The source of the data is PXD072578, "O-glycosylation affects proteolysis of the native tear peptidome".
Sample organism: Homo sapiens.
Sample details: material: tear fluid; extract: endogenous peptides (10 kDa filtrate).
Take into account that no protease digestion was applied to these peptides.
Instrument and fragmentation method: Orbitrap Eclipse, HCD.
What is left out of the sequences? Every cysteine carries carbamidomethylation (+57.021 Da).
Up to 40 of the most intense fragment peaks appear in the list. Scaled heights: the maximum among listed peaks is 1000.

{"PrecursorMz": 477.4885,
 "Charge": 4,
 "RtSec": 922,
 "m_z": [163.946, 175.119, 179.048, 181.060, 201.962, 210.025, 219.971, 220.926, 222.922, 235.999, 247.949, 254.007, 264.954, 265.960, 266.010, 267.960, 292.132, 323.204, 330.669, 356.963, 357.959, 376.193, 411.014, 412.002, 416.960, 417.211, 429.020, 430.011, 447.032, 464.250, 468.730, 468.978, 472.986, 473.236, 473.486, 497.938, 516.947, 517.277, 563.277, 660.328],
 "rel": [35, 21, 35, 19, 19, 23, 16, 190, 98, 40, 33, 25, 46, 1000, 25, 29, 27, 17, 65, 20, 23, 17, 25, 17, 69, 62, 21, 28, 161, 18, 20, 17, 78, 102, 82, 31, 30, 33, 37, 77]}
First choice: QDDGPQQRPPKPGGHHR [highly likely]
Formula: C79H123N31O25 | Matched intensity: 20% | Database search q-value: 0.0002 | Taxon: Homo sapiens | Precursor neutral mass: 1905.925 Da
Labelled peaks: 473.236 -> p-NH3++++, 473.486 -> p-NH3++++ 13C, 472.986 -> p-H2O++++, 660.328 -> y6, 330.669 -> y6++, 563.277 -> y5, 517.277 -> y14+++ 13C, 497.938 -> y13+++, 516.947 -> y14+++, 175.119 -> y1